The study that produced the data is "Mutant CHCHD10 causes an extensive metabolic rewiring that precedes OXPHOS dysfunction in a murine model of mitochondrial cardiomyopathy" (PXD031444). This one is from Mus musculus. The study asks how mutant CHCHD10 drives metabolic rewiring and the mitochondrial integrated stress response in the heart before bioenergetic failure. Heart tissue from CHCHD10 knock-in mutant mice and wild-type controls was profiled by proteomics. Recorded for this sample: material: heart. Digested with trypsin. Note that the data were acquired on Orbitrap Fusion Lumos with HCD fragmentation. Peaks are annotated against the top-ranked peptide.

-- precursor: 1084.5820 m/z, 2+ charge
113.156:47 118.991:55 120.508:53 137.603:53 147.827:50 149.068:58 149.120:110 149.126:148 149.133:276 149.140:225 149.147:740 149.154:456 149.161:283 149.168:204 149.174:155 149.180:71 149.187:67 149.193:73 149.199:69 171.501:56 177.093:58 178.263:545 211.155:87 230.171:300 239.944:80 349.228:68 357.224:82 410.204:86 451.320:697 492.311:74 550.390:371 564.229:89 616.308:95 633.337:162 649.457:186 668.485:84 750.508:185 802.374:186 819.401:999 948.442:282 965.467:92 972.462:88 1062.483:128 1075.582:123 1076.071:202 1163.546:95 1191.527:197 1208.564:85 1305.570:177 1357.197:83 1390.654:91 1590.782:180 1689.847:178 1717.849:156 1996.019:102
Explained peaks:
  357.22 b3
  451.32 y1
  550.39 y2
  616.31 b5-NH3
  633.34 b5
  649.46 y3
  750.51 y4
  802.37 b7-NH3
  819.40 b7
  948.44 b8
  1062.48 b9
  1075.58 parent-H2O++
  1076.07 parent-NH3++
  1191.53 b10
  1305.57 b11
  1689.85 a15
  1717.85 b15
Matches:
1. RVTFEADENENITVVK(+304.21) | 99%
Modified residues: a TMTpro tag on K16 | Molecular formula: C88[13C]7H155N23[15N]2O32 | Calculated monoisotopic mass: 2167.1446 Da | Mass error: +2.3 ppm | Cleavages seen: 11 of 15 | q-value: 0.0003 | From protein: MICOS complex subunit Mic19 (Chchd3, Q9CRB9) | Position in protein: 9-24 | Taxon: Mus musculus | Neutral mass: 2167.149 Da